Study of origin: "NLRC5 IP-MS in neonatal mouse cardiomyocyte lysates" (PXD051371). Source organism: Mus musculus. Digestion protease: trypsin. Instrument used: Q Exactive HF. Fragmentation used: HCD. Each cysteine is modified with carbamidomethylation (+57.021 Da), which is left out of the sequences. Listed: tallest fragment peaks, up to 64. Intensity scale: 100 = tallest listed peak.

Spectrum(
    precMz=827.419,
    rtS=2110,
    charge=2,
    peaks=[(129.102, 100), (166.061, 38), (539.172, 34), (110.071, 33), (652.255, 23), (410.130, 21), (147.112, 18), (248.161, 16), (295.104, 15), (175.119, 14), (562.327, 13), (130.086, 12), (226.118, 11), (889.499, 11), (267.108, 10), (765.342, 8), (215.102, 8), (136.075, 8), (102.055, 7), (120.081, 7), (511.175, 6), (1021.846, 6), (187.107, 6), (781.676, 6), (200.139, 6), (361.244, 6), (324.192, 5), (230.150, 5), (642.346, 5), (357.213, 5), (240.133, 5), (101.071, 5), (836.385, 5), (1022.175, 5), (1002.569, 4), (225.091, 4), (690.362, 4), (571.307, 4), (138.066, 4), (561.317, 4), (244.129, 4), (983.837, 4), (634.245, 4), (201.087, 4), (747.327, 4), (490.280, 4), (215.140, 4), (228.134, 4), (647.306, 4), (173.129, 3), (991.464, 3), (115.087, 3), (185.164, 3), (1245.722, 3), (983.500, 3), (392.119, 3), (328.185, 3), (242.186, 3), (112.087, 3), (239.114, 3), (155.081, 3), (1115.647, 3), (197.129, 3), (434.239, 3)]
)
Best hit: (+27.99)-HEDELLAKEAELTK (confidence 90%)
Theoretical neutral mass: 1652.8257 Da
Backbone bonds with an ion: 13 of 13
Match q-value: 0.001
Source protein: Myosin-9 (Myh9, Q8VDD5)
Position in protein: 843-856
Species: Mus musculus
Stretches of unproven order: none
Matched peaks:
- y1, 147.112
- y2, 248.161
- y3, 361.244
- y4, 490.280
- y5, 561.317
- y6, 690.362
- y8, 889.499
- y9, 1002.569
- y10, 1115.647
- b1, 166.061
- b2, 295.104
- b3, 410.130
- b4, 539.172
- b5, 652.255
- b6, 765.342
- b7, 836.385
- b11^2, 647.306
- y1-H2O, 129.102
- y1-NH3, 130.086
- y2-H2O, 230.150
- b3-H2O, 392.119
- b5-H2O, 634.245
- b6-H2O, 747.327
- a1, 138.066
- a2, 267.108
- a4, 511.175
- internal-LT-H2O, 197.129
- internal-AK, 200.139
- internal-EA, 201.087
- internal-LT, 215.140
- immonium E, 102.055
- immonium H, 110.071